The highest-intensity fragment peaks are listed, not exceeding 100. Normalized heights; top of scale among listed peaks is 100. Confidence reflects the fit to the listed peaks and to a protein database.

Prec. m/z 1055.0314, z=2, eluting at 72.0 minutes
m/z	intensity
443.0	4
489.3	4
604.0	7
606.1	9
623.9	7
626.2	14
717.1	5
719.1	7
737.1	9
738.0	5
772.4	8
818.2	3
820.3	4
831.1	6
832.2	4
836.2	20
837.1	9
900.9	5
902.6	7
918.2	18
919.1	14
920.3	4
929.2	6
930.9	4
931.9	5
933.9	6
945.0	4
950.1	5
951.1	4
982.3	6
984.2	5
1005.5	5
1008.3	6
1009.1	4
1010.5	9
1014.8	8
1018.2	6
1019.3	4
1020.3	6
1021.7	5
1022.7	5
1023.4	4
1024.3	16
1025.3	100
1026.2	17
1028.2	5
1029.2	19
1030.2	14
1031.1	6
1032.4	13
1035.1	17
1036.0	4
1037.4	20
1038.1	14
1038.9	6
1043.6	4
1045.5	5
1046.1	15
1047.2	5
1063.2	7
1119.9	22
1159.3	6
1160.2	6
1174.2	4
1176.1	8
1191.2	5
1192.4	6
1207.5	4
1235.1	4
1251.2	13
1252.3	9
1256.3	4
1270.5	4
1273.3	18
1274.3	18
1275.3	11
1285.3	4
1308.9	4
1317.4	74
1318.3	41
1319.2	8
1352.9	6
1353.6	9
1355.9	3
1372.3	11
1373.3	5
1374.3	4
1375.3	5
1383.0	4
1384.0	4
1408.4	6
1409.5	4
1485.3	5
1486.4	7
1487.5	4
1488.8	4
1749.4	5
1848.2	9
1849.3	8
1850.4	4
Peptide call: ELM[Oxidation]AYLVNLQSNLDEVNK, high
Calculated monoisotopic mass: 2108.0460 Da
Bond coverage: 9 of 17
Observed mass: 2108.048 Da
Residues whose order the peaks leave open: E1-Y5, D14-K18
Fragment matches:
- 604.0: y5
- 717.1: y6
- 831.1: y7
- 918.2: y8
- 1159.3: y10
- 1273.3: y11
- 1372.3: y12
- 623.9: b5
- 737.1: b6
- 836.2: b7
- 950.1: b8
- 1063.2: b9
- 1191.2: b10
- 1028.2: y9-H2O
- 1029.2: y9-NH3
- 1256.3: y11-NH3
- 443.0: b4-H2O
- 606.1: b5-H2O
- 719.1: b6-H2O
- 818.2: b7-H2O
- 1174.2: b10-NH3
- 1375.3: b12-NH3
- 738.0: b6 13C
- 832.2: y7 13C
- 837.1: b7 13C
- 1030.2: y9-NH3 13C
- 1373.3: y12 13C

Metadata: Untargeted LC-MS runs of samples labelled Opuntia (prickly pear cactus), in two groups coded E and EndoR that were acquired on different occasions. The peptides result from digestion with trypsin. Fragmentation was carried out by CID. Fragment tolerance: 0.5 m/z.